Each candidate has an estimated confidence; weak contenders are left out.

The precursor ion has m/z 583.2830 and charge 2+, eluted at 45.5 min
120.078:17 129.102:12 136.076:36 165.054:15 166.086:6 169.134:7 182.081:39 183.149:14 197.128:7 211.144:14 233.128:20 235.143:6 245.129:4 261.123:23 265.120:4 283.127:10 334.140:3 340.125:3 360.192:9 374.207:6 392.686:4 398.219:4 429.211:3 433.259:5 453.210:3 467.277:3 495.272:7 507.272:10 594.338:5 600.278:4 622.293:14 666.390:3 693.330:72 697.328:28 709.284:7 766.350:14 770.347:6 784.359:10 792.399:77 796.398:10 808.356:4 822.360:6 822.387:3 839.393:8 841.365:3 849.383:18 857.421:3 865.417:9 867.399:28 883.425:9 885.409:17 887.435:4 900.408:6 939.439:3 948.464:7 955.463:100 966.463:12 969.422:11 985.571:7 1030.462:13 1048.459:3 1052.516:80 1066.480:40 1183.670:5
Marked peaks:
182.081,y1 +Y
283.127,y2 +T
709.284,y6
822.360,y7 +L
969.422,y8 +F
1066.480,y9 +P
197.128,b2 +VP
594.338,b5 +FLH
796.398,b7 +SD
883.425,b8 +S
265.120,y2-H2O
1048.459,y9-H2O
865.417,b8-H2O
966.463,b9-H2O
169.134,a2
340.125,internal HSD
398.219,internal FLH
453.210,internal LHSD
495.272,internal PFLH
697.328,internal PFLHSD
120.078,immonium F
136.076,immonium Y
Interpretation: VPFLHSDSTY
Assignment confidence: 99%
Modifications: none | Molecular formula: C54H76N12O17 | Precursor error: +5.4 ppm | Protein match: tRNA (guanine(10)-N(2))-methyltransferase TRMT11 (TRMT11, Q7Z4G4) | Residues: 99-108 | Species: Homo sapiens
Probable co-eluting peptide: LPYVADRQGF/2 at m/z 583.31, with y1 166.086, b2 211.144, b3 374.207, y5 622.293, y6 693.330, y7 792.399, y8 955.463, y9 1052.516

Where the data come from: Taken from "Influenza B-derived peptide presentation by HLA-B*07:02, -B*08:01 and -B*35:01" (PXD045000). Derived from Homo sapiens. Cryomilled cell lysis, HLA-I immunoaffinity purification with W6/32, acid elution, RP-HPLC fractionation pooled into 9 pools, iRT peptides spiked; DDA LC-MS/MS on Q Exactive Plus. Sample details: strain: C1R.B*35:01; material: B-lymphoblastoid cells; genotype: transfected with HLA-B*35:01; treatment: uninfected; extract: HLA class I peptides immunopurified with W6/32 antibody; fraction: pool 8. There was no protease digestion in this experiment.